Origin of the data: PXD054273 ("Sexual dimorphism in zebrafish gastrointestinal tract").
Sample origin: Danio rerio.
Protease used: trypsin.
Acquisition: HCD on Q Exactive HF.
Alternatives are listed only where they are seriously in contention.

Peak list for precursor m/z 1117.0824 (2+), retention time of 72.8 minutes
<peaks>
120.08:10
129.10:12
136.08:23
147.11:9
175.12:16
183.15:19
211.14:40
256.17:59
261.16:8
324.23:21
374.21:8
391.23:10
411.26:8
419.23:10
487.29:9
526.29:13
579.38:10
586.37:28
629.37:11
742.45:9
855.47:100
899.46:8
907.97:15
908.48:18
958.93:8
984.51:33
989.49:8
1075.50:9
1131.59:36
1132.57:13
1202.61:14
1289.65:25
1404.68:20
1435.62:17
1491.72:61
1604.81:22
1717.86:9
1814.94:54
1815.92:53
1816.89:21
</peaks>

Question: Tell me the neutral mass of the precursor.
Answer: The calculation (m/z − 1.00728) × 2 returns 2232.150 Da.

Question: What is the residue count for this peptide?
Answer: 21 residues long.

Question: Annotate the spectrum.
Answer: 175.12 is y1 +R | 586.37 is y5 | 855.47 is y8 +PGD | 984.51 is y9 +E | 1131.59 is y10 +F | 1202.61 is y11 +A | 1289.65 is y12 +S | 1404.68 is y13 +D | 1491.72 is y14 +S | 1604.81 is y15 +L | 1717.86 is y16 +L | 1814.94 is y17 +P | 907.97 is y17^2 | 989.49 is y18^2 +Y | 256.17 is b3 +AAL | 419.23 is b4 +Y | 629.37 is b6 +PL | 742.45 is b7 +L | 899.46 is y17-NH3^2 | 391.23 is a4 | 183.15 is PL-CO internal | 211.14 is PL internal | 324.23 is PLL internal | 374.21 is LYP internal | 411.26 is PLLS internal | 487.29 is LYPL internal | 526.29 is PLLSD internal | 120.08 is imm(F) | 136.08 is imm(Y) | 908.48 is y17^2+i

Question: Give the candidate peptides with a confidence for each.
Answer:
#1 AALYPLLSDSAFEPGDLQAVR (near certain)

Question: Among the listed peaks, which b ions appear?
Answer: b3, b4, b6 and b7.

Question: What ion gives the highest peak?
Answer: m/z: 855.47 | Ion: y8 | Description: the last 8 residues (PGDLQAVR), charge 1+

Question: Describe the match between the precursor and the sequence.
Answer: The calculated m/z comes out at 1117.0786, for an error of +3.4 ppm.